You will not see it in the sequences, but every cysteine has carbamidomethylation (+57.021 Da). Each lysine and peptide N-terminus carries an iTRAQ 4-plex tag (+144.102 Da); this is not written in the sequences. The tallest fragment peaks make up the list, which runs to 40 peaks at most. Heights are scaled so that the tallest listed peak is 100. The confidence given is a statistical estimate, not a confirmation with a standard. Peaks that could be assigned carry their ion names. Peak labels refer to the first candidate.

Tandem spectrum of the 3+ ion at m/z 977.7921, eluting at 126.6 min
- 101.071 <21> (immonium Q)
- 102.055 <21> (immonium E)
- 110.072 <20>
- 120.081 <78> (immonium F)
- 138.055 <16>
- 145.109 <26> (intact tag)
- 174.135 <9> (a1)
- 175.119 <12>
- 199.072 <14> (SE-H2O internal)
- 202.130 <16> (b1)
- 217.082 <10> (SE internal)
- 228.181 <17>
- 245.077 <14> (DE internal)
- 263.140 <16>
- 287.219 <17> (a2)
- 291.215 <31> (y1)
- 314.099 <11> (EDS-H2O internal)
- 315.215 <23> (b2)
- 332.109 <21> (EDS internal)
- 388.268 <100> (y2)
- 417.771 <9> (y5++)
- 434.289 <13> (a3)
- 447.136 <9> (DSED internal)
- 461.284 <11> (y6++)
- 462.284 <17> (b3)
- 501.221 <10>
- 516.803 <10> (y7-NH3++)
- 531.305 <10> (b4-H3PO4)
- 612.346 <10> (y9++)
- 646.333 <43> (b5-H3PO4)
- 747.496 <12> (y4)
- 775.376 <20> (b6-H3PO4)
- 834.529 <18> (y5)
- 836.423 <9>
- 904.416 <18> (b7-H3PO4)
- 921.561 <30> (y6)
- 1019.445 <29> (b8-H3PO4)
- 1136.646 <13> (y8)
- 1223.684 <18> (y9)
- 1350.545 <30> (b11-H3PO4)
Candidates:
1. GLFS(ph)DEEDSEDLFSSQSSSKPK (very high)
Elemental formula: C114[13C]9H192N28[15N]3O49P | Calculated monoisotopic mass: 2930.3436 Da | Error: +3.7 ppm | Matched intensity: 88% | Bond coverage: 10 of 21 | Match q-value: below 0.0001 | Protein: WASH complex subunit 2 (Washc2, Q6PGL7) | Species: Mus musculus | Precursor neutral mass: 2930.354 Da | Residues the ladder does not order: S4-F13, S15-Q16, S19-K20

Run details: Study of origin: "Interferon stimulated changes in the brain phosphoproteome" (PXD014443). Sample species: Mus musculus. Recorded for this sample: material: primary astrocytes; extract: singly phosphorylated peptides; fraction: 2. Proteolysis: trypsin. Run on Q Exactive.